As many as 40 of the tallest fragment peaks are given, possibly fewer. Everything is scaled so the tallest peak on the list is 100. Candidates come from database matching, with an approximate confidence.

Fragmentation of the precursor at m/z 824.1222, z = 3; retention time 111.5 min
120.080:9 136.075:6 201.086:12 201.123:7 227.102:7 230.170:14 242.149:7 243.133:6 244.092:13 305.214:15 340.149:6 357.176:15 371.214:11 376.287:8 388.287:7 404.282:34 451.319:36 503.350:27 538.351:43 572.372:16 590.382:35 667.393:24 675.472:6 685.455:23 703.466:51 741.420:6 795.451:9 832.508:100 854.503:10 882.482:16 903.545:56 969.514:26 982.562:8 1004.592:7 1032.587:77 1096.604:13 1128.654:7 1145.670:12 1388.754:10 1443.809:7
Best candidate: [TMTpro]-VVSLEAELQDISSQESK[TMTpro]
Match probability: 0.99
Elemental formula: C94[13C]14H182N22[15N]4O38
Monoisotopic mass: 2469.3459 Da
Mass error: -0.5 ppm
Explained intensity: 86%
Cleavages seen: 15 of 16
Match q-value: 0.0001
Protein match: Unconventional myosin-XVIIIa (Myo18a, Q9JMH9)
Taxon: Mus musculus
Measured neutral mass: 2469.345 Da
Assigned peaks:
832.508 b5
1032.587 b7
903.545 b6
703.466 b4
538.351 y2
451.319 y1
590.382 b3
404.282 b1
503.350 b2
969.514 y6
667.393 y3
685.455 b4-H2O
572.372 b3-H2O
882.482 y5
357.176 internal-LQD
305.214 intact tag
244.092 internal-QD
1145.670 b8
201.086 internal-EA
1388.754 b10
795.451 y4
376.287 a1
242.149 internal-LQ
1004.592 a7
201.123 internal-SL
675.472 a4
243.133 internal-LE

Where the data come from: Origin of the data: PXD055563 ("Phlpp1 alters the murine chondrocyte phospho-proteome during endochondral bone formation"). Origin (species): Mus musculus. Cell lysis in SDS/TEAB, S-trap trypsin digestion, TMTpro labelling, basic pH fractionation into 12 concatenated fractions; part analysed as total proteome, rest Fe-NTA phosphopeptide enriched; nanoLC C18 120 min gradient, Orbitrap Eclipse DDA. Experimental condition: material: chondrocytes; extract: total protein (unenriched); fraction: 11. Proteolytic enzyme: trypsin.